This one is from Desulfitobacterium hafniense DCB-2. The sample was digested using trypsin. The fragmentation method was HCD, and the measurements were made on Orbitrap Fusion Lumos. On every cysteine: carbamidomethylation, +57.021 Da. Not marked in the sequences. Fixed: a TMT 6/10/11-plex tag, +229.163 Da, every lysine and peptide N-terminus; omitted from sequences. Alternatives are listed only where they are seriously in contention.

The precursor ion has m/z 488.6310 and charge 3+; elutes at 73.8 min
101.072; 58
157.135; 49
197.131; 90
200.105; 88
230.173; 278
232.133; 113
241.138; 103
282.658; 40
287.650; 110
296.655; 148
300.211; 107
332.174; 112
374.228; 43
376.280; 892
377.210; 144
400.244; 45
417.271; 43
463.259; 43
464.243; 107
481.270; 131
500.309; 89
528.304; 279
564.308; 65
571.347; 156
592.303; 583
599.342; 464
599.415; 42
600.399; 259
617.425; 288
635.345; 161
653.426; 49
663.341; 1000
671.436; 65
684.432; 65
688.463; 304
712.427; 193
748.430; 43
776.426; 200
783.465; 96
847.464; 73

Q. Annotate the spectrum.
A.
- immonium Q, 101.072
- int QA, 200.105
- intact tag, 230.173
- y1, 376.280
- b1, 377.210
- b2-64, 400.244
- b2, 464.243
- b3-64, 528.304
- a3, 564.308
- b3, 592.303
- b4-64, 599.342
- y3-18, 599.415
- y3-17, 600.399
- y3, 617.425
- a4, 635.345
- b4, 663.341
- y4-17, 671.436
- y4, 688.463
- b5-64, 712.427
- a5, 748.430
- b5, 776.426
- b6-64, 783.465
- b6, 847.464

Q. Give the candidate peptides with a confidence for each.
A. M(+15.99)SQALAQLK (confidence 99%)

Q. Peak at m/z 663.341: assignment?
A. That peak, m/z 663.341, is b4: the first 4 residues (MSQA), charge 1+.

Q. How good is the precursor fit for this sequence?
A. The error is +8.8 ppm, given a calculated m/z of 488.6267.

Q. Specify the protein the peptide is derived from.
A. FAD linked oxidase domain protein (Dhaf_4383, B8FVI6), residues 328 to 336.